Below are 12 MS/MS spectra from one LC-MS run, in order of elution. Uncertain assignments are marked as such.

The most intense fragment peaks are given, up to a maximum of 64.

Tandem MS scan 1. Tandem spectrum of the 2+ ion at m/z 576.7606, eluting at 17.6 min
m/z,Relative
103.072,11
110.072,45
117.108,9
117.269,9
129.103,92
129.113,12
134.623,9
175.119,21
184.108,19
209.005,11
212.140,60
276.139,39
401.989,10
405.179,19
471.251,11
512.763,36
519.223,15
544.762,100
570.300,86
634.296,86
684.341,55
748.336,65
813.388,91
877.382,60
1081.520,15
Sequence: M(+15.99)KENPM(+15.99)TNR - almost certain, 99%
Intensity explained: 72%
Source protein: Sulfotransferase 1C2 (SULT1C2, O00338)
Observed mass: 1151.507 Da
Assignments:
| m/z | ion |
|---|---|
| 129.113 | R immonium |
| 175.119 | y1 |
| 212.140 | b2-64 |
| 276.139 | b2 |
| 405.179 | b3 |
| 519.223 | b4 |
| 544.762 | precursor-64(2+) |
| 570.300 | y5-64 |
| 634.296 | y5 |
| 684.341 | y6-64 |
| 748.336 | y6 |
| 813.388 | y7-64 |
| 877.382 | y7 |

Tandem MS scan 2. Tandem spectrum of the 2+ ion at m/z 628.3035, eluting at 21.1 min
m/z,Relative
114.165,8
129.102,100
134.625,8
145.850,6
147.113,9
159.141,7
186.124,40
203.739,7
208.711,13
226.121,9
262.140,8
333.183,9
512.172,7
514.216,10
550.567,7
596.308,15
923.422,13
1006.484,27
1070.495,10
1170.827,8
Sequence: GKFEDM(+15.99)AKADK - highly likely, 90%
Intensity explained: 72%
Observed mass: 1254.592 Da
Assignments:
| m/z | ion |
|---|---|
| 129.102 | y1-18 |
| 147.113 | y1 |
| 186.124 | b2 |
| 262.140 | y2 |
| 333.183 | y3 |
| 596.308 | precursor-64(2+) |
| 923.422 | b8 |
| 1006.484 | y9-64 |
| 1070.495 | y9 |

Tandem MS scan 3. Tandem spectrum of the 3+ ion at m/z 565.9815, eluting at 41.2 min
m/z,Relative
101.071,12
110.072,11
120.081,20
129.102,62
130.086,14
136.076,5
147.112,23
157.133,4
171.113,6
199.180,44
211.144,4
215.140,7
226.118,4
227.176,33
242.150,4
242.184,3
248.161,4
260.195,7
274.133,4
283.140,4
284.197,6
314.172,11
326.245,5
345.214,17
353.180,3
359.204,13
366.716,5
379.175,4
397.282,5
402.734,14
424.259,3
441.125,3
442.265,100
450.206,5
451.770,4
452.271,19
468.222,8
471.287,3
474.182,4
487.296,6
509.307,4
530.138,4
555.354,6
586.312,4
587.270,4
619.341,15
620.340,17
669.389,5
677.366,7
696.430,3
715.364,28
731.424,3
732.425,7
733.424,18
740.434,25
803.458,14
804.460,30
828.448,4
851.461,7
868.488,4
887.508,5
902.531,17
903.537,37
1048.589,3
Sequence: LKSAADELQANLPPTK - almost certain, 99%
Intensity explained: 41%
Source protein: Peroxisomal trans-2-enoyl-CoA reductase (PECR, Q9BY49)
Observed mass: 1694.923 Da
Assignments:
| m/z | ion |
|---|---|
| 101.071 | Q immonium |
| 129.102 | y1-18 |
| 130.086 | y1-17 |
| 147.112 | y1 |
| 242.184 | b2 |
| 248.161 | y2 |
| 345.214 | y3 |
| 424.259 | y4-18 |
| 442.265 | y4 |
| 471.287 | b5 |
| 555.354 | y5 |
| 586.312 | b6 |
| 669.389 | y6 |
| 715.364 | b7 |
| 740.434 | y7 |
| 828.448 | b8 |
| 851.461 | y8-17 |
| 868.488 | y8 |

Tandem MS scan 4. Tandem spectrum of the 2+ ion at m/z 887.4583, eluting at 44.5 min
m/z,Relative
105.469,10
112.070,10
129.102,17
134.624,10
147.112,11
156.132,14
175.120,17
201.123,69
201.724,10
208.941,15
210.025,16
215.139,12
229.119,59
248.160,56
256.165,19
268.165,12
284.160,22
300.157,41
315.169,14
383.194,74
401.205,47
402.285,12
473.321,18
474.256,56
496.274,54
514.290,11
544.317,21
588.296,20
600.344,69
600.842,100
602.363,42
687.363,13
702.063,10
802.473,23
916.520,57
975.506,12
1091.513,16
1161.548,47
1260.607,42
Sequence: DIATIVADKC(+57.02)VNPETK - almost certain, 99%
Intensity explained: 56%
Source protein: Ribosome maturation protein SBDS (SBDS, Q9Y3A5)
Observed mass: 1772.902 Da
Assignments:
| m/z | ion |
|---|---|
| 129.102 | y1-18 |
| 147.112 | y1 |
| 201.123 | a2 |
| 215.139 | int(TI) |
| 229.119 | b2 |
| 248.160 | y2 |
| 300.157 | b3 |
| 315.169 | int(ADK) |
| 383.194 | b4-18 |
| 401.205 | b4 |
| 474.256 | y4 |
| 496.274 | b5-18 |
| 514.290 | b5 |
| 588.296 | y5 |
| 687.363 | y6 |
| 975.506 | y8 |
| 1161.548 | y10 |
| 1260.607 | y11 |

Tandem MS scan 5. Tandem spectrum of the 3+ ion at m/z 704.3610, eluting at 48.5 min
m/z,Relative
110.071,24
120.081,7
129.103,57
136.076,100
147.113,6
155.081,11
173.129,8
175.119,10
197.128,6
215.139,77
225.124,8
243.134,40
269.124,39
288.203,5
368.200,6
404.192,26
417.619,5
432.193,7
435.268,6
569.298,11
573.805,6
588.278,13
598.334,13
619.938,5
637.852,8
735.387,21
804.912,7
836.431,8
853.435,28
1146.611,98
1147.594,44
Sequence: ELYPGNYKPNVTHYFLR - almost certain, 99%
Intensity explained: 75%
Source protein: NAD-dependent protein deacetylase sirtuin-3, mitochondrial (SIRT3, Q9NTG7)
Observed mass: 2110.061 Da
Assignments:
| m/z | ion |
|---|---|
| 110.071 | H immonium |
| 120.081 | F immonium |
| 136.076 | Y immonium |
| 155.081 | int(PG) |
| 175.119 | y1 |
| 215.139 | a2 |
| 225.124 | b2-18 |
| 243.134 | b2 |
| 269.124 | int(PGN) |
| 288.203 | y2 |
| 368.200 | y5(2+) |
| 435.268 | y3 |
| 569.298 | y14(3+) |
| 573.805 | y9(2+) |
| 598.334 | y4 |
| 637.852 | y10(2+) |
| 735.387 | y5 |
| 804.912 | y13(2+) |
| 836.431 | y6 |
| 853.435 | y14(2+) |
| 1146.611 | y9 |

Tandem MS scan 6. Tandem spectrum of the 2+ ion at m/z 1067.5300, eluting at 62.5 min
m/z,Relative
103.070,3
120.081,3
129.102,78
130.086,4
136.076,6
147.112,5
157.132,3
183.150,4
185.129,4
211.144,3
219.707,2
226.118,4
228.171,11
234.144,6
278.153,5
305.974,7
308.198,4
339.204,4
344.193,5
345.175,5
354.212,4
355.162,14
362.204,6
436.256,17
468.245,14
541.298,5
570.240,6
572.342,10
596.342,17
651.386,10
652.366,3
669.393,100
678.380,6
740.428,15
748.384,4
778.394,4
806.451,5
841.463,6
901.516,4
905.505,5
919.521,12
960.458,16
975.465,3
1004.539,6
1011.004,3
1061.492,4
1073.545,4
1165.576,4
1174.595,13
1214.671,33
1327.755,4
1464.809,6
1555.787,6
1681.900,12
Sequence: IAFSC(+57.02)PQKELPDLEDLMK - highly likely, 90%
Intensity explained: 29%
Source protein: Glyoxalase domain-containing protein 4 (GLOD4, Q9HC38)
Observed mass: 2133.045 Da
Assignments:
| m/z | ion |
|---|---|
| 120.081 | F immonium |
| 129.102 | y1-18 |
| 130.086 | y1-17 |
| 147.112 | y1 |
| 157.132 | a2 |
| 185.129 | b2 |
| 278.153 | y2 |
| 748.384 | y6 |
| 778.394 | y13(2+) |
| 960.458 | y8 |
| 975.465 | y16(2+) |
| 1011.004 | y17(2+) |
| 1061.492 | b9 |
| 1073.545 | y9 |
| 1174.595 | b10 |
| 1555.787 | y13 |

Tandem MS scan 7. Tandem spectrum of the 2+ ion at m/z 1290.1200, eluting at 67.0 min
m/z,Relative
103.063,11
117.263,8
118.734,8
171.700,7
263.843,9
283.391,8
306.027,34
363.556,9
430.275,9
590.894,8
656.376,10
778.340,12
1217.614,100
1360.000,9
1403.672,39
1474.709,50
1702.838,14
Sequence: AAGSSGFEAVEVAWPYAETPEALAR - highly likely, 90%
Intensity explained: 68%
Source protein: Putative hydroxypyruvate isomerase (HYI, Q5T013)
Observed mass: 2578.225 Da
Assignments:
| m/z | ion |
|---|---|
| 430.275 | y4 |
| 656.376 | y6 |
| 778.340 | b9 |
| 1217.614 | y11 |
| 1403.672 | y12 |
| 1474.709 | y13 |
| 1702.838 | y15 |

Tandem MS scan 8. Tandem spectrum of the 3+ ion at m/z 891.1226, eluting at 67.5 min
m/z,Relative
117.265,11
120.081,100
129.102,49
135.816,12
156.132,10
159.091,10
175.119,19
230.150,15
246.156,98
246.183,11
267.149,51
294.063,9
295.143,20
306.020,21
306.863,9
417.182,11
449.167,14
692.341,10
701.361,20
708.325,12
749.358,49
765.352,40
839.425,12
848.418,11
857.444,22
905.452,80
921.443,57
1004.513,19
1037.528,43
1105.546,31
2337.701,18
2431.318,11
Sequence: FFDGELTKVPTM(+15.99)ALTVGVGTVMDAR - highly likely, 90%
Intensity explained: 69%
Source protein: Glucosamine-6-phosphate deaminase 1 (GNPDA1, P46926)
Observed mass: 2670.346 Da
Assignments:
| m/z | ion |
|---|---|
| 120.081 | F immonium |
| 175.119 | y1 |
| 230.150 | int(TK) |
| 246.156 | y2 |
| 267.149 | a2 |
| 295.143 | b2 |
| 417.182 | int(PTM(+15.99)A) |
| 449.167 | int(FDGE) |
| 692.341 | y6 |
| 749.358 | y7 |
| 848.418 | y8 |
| 905.452 | y9 |
| 921.443 | b8-17 |
| 1004.513 | y10 |
| 1037.528 | b9 |
| 1105.546 | y11 |

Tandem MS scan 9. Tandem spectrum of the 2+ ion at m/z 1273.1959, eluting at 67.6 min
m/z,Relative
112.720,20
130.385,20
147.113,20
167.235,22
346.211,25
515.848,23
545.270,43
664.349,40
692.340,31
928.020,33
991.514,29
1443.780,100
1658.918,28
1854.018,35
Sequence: FPGINYPVLTPNLKGFEAAVAAGAK - about even, 60%
Observed mass: 2544.377 Da
Assignments:
| m/z | ion |
|---|---|
| 147.113 | y1 |
| 346.211 | y4 |
| 545.270 | int(PGINY) |
| 692.340 | b6 |
| 991.514 | y11 |
| 1443.780 | y15 |
| 1854.018 | y19 |

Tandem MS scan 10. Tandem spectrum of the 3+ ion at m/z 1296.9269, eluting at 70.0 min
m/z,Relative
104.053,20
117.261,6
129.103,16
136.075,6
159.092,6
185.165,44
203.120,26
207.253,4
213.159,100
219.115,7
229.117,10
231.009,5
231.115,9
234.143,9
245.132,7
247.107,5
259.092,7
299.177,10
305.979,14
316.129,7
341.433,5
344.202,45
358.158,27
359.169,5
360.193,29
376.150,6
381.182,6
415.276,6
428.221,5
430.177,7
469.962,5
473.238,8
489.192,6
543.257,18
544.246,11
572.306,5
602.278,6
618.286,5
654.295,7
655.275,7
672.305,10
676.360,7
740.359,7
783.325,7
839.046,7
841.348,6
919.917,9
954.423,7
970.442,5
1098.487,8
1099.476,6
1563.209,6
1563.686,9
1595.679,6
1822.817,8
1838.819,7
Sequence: VLMVEEPSMNLEWLYGC(+57.02)PPPYHTFEEPVYM(+15.99)KS - about even, 60%
Observed mass: 3887.759 Da
Assignments:
| m/z | ion |
|---|---|
| 104.053 | M immonium |
| 136.075 | Y immonium |
| 159.092 | W immonium |
| 185.165 | a2 |
| 203.120 | int(MV-28) |
| 213.159 | b2 |
| 229.117 | int(VE) |
| 231.115 | int(MV) |
| 234.143 | y2 |
| 245.132 | int(LM) |
| 259.092 | int(EE) |
| 316.129 | int(EW) |
| 344.202 | b3 |
| 358.158 | int(VEE) |
| 360.193 | int(PVY) |
| 381.182 | y3 |
| 430.177 | int(PSMN) |
| 543.257 | int(NLEW) |
| 544.246 | y4 |
| 572.306 | b5 |
| 672.305 | int(PSMNLE) |
| 740.359 | y6 |
| 1838.819 | y30(2+) |

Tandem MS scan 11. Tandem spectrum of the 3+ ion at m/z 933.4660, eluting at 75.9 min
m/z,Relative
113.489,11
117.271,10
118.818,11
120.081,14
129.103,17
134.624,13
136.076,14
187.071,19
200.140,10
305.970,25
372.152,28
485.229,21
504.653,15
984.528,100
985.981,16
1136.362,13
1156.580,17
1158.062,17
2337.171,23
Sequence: DAANILVMGVENSAKEGDPGTIFFFR - about even, 60%
Observed mass: 2797.376 Da
Assignments:
| m/z | ion |
|---|---|
| 120.081 | F immonium |
| 187.071 | b2 |
| 200.140 | int(AK) |
| 372.152 | b4 |
| 485.229 | b5 |
| 984.528 | b10 |
| 985.981 | y18(2+) |
| 1156.580 | y10 |

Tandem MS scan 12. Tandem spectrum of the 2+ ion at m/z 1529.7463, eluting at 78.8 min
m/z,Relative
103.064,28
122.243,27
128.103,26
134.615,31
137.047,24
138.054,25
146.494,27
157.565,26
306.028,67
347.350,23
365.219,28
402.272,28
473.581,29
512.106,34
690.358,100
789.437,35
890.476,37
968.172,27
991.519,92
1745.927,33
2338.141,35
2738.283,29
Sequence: TLMEDVENSFFLNVNSQVTTVC(+57.02)QALAK - about even, 60%
Observed mass: 3057.478 Da
Assignments:
| m/z | ion |
|---|---|
| 402.272 | y4 |
| 690.358 | y6 |
| 789.437 | y7 |
| 890.476 | y8 |
| 991.519 | y9 |
| 1745.927 | y16 |

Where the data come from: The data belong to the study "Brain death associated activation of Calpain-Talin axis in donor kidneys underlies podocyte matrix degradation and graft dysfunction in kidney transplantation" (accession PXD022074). The sample under study is from Homo sapiens. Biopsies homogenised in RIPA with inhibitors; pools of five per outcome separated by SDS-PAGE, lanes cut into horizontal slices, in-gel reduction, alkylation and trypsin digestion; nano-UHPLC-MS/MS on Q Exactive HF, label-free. Conditions of this sample: run type: fraction series; material: kidney cortex biopsy, pooled; fraction: gel slice 17. Cleaved with trypsin. MS used: Q Exactive HF.